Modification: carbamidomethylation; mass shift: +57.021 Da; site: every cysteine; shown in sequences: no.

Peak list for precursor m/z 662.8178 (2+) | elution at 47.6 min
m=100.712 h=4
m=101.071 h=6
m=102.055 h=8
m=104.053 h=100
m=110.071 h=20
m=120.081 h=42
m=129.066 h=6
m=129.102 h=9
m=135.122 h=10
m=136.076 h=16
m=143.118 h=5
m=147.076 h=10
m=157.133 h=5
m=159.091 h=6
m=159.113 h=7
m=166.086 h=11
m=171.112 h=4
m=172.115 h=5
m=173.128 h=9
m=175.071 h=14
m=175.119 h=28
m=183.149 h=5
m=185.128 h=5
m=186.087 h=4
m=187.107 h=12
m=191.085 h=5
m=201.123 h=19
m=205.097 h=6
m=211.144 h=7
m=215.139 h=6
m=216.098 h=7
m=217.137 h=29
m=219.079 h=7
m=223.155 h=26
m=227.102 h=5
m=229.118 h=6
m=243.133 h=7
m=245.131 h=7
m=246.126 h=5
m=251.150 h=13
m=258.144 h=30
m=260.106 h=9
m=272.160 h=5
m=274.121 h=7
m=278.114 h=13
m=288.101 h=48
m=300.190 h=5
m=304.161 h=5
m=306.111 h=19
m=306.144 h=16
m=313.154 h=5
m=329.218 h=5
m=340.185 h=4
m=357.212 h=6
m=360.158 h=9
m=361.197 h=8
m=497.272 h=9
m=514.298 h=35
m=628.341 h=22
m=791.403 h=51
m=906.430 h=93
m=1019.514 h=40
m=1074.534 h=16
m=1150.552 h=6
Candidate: SSMIDYNPLER
Conf.: 0.90
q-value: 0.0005; Residues whose order the peaks leave open: P8-L9
Labelled peaks: 102.06 Imm-E, 104.05 Imm-M, 136.08 Imm-Y, 147.08 a2, 175.07 b2, 175.12 y1, 183.15 int. PL-CO, 191.09 int. SM-CO, 201.12 int. ID-CO, 211.14 int. PL, 215.14 int. LE-CO, 217.14 int. MI-CO, 219.08 int. SM, 229.12 int. ID, 243.13 int. LE, 245.13 int. MI, 278.11 a3, 288.10 b3-H2O, 304.16 y2, 306.11 b3, 340.19 int. PLE, 360.16 int. MID, 497.27 y4-NH3, 514.30 y4, 628.34 y5, 791.40 y6, 906.43 y7, 1019.51 y8, 1150.55 y9

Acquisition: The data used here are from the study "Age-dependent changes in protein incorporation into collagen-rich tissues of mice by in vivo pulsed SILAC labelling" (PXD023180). Origin (species): Mus musculus. Experimental condition: treatment: pulsed SILAC heavy lysine diet. Enzyme: trypsin. The peptide ions were fragmented by HCD.